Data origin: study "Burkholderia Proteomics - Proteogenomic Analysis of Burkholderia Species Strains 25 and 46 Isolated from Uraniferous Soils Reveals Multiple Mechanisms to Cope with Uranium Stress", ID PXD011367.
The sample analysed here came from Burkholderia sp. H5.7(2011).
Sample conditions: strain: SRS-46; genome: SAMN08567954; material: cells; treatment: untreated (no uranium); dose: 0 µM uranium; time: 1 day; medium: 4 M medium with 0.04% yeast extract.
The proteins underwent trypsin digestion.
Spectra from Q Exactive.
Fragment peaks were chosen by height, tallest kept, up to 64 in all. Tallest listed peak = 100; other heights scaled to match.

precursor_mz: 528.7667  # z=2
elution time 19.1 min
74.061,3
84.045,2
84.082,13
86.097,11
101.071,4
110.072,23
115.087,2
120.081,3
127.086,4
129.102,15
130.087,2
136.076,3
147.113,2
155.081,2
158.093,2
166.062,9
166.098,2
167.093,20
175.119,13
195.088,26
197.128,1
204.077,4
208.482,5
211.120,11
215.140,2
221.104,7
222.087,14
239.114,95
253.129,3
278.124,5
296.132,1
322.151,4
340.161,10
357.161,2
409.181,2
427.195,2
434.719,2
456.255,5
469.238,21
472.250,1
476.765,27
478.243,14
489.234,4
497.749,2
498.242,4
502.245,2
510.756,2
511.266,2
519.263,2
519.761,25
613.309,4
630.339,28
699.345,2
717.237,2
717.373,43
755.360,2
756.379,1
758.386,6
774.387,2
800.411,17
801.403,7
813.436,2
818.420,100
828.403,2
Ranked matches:
- THTSPMQVR	0.99
Modifications: none; Theoretical neutral mass: 1055.5182 Da; Mass error: +0.6 ppm; Intensity explained: 66%; Bonds covered: 5 of 8; Neutral mass: 1055.519 Da
What each peak is: 74.061 a1, 84.045 imm. Q-NH3, 101.071 imm. Q, 110.072 imm. H, 158.093 y1-NH3, 175.119 y1, 211.120 a2, 221.104 b2-H2O, 239.114 b2, 322.151 b3-H2O, 340.161 b3, 357.161 int. PMQ, 409.181 b4-H2O, 427.195 b4, 469.238 y8-H2O^2, 478.243 y8^2, 519.761 parent-H2O^2, 613.309 y5-NH3, 630.339 y5, 717.373 y6, 800.411 y7-H2O, 818.420 y7